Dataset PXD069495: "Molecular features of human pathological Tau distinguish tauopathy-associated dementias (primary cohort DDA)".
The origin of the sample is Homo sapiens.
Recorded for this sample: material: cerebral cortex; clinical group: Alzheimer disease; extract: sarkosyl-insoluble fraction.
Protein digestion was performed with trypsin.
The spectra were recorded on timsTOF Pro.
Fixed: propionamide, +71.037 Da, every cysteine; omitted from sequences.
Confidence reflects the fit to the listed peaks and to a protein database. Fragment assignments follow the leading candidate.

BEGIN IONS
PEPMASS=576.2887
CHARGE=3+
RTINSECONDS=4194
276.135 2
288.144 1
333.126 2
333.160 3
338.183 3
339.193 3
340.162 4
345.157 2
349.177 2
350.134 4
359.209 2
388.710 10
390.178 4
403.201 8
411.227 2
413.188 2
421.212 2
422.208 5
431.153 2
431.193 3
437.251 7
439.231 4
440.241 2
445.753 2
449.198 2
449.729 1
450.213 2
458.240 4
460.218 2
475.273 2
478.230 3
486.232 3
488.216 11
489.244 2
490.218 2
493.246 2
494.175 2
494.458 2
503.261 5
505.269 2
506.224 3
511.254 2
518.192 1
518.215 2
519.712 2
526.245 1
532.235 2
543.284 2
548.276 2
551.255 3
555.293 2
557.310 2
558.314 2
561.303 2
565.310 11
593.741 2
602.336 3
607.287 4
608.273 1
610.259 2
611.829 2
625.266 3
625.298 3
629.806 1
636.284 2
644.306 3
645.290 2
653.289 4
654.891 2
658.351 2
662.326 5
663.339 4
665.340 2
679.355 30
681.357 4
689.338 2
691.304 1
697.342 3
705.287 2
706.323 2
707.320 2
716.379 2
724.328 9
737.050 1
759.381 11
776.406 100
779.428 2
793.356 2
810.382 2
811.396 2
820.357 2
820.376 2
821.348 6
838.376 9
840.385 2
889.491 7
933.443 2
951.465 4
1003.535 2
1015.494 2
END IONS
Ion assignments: 276.135 is internal GFA, 338.183 is y2, 340.162 is internal PNQ, 350.134 is b3, 388.710 is y6(2+), 390.178 is internal GFAN, 421.212 is a4, 431.193 is b4-H2O, 437.251 is y3, 439.231 is internal NLPN, 449.198 is b4, 478.230 is a5, 488.216 is b5-H2O, 506.224 is b5, 548.276 is y4-NH3, 565.310 is y4, 625.298 is a6, 653.289 is b6, 662.326 is y5-NH3, 679.355 is y5, 706.323 is b7-H2O, 724.328 is b7, 759.381 is y6-NH3, 776.406 is y6, 810.382 is a8, 820.357 is b8-H2O, 821.348 is b8-NH3, 838.376 is b8, 889.491 is y7, 933.443 is b9-H2O, 951.465 is b9, 1003.535 is y8
Peptide: EGYVGFANLPNQVYR
How sure: very strong
Also possible: none
Modified residues: none | Error: -1.9 ppm | Intensity explained: 64% | Cleavages seen: 11 of 14 | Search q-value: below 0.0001 | From protein: Septin-7 (SEPTIN7, Q16181) | Location: 28-42 | Termini: one end was not made by the enzyme | Residues whose order the peaks leave open: E1-Y3, Y14-R15